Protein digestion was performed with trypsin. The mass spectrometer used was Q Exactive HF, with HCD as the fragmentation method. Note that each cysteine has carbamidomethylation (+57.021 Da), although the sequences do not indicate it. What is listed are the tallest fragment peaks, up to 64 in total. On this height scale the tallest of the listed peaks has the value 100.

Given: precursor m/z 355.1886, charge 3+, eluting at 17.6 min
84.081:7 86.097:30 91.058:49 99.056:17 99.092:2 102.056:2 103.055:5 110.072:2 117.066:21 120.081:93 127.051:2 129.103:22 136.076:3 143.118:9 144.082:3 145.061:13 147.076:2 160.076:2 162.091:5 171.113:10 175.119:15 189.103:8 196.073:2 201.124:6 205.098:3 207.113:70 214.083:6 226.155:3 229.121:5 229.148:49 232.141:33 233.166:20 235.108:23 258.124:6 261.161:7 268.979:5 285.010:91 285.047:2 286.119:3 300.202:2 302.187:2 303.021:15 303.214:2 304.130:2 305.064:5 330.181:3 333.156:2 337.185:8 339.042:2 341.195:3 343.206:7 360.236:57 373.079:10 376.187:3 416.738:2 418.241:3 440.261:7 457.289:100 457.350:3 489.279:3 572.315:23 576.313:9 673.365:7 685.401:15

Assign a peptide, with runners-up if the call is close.
GSSFLDPKGR, 99%

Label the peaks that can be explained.
84.08: imm K-NH3
86.10: imm L/I
117.07: a2+
120.08: imm F
127.05: b2-H2O+
145.06: b2+
175.12: y1+
207.11: int. SF-CO
214.08: b3-H2O+
226.16: int. PK
229.15: y4++
232.14: y2+
233.17: int. FL-CO
235.11: int. SF
261.16: int. FL
343.21: y6++
360.24: y3+
376.19: int. FLD
416.74: y7++
440.26: y4-NH3+
457.29: y4+
572.32: y5+
685.40: y6+